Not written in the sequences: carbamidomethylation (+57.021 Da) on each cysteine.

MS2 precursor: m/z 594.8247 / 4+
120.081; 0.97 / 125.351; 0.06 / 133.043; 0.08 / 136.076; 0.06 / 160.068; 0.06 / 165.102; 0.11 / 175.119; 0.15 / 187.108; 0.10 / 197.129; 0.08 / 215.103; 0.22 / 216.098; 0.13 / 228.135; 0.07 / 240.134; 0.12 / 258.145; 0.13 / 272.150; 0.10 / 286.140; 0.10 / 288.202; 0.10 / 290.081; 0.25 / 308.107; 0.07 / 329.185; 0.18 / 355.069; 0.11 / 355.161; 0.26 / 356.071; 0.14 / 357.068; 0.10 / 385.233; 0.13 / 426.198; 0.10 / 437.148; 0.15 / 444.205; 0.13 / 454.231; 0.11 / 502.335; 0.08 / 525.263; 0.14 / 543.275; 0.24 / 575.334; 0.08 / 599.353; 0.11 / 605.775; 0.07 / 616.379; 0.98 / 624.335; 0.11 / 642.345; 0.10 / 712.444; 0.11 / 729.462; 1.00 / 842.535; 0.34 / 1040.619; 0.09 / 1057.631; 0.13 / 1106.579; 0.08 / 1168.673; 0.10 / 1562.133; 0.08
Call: VDASVAVFCEIQNTLINTLIR (firm)
Mods: only the fixed ones
Chemical formula: C104H174N28O33S
Matched intensity: 79%
Bonds covered: 11 of 20
Taxon: Homo sapiens
Precursor neutral mass: 2375.270 Da
Labelled peaks:
  120.081 imm(F)
  133.043 imm(C(cam))
  175.119 y1
  187.108 a2
  215.103 b2
  216.098 internal-NT
  228.135 internal-IN
  258.145 a3
  286.140 b3
  288.202 y2
  290.081 internal-CE
  308.107 internal-FC
  329.185 internal-NTL
  355.161 b4-18
  437.148 internal-FCE
  454.231 b5-18
  502.335 y4
  525.263 b6-18
  543.275 b6
  599.353 y5-17
  616.379 y5
  624.335 b7-18
  642.345 b7
  729.462 y6
  842.535 y7
  1040.619 y9-17
  1057.631 y9
  1168.673 y10-17

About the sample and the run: Source organism: Homo sapiens. The sample: material: prostate tissue, FFPE radical prostatectomy; extract: whole cell protein extract, FASP digest; method: super-SILAC spike-in, SAX fractionation, Q Exactive. The proteins had been digested by trypsin. These are HCD spectra.